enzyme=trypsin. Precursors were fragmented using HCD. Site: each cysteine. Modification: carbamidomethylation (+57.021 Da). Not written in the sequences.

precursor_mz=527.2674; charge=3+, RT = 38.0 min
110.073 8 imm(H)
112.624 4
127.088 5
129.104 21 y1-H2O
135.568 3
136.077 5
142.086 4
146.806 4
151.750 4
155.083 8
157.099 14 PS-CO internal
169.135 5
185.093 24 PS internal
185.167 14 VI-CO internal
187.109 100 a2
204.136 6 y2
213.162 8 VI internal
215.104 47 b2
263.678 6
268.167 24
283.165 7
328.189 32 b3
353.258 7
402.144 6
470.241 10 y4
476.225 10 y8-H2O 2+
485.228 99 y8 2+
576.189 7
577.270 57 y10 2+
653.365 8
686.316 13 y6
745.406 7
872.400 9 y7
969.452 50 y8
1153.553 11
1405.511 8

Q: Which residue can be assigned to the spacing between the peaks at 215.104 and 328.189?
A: The step is 113.085; leucine or isoleucine (L/I) has residue mass 113.084 and matches it.

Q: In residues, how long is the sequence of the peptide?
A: The peptide is 14 residues long.

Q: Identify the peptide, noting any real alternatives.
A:
1. DVIVPSPWTDHEGK [almost certain, 99%]

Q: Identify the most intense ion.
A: The ion a2 gives the peak at m/z 187.109; it corresponds to the first 2 residues (DV), charge 1+, minus CO.

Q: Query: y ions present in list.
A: y2, y4, y6, y7, y8 and y10.

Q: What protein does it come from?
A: Protein aurora borealis (BORA, Q6PGQ7), residues 107 to 120.

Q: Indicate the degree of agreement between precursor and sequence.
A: Compared with the calculated m/z (527.2632), the error amounts to +7.9 ppm.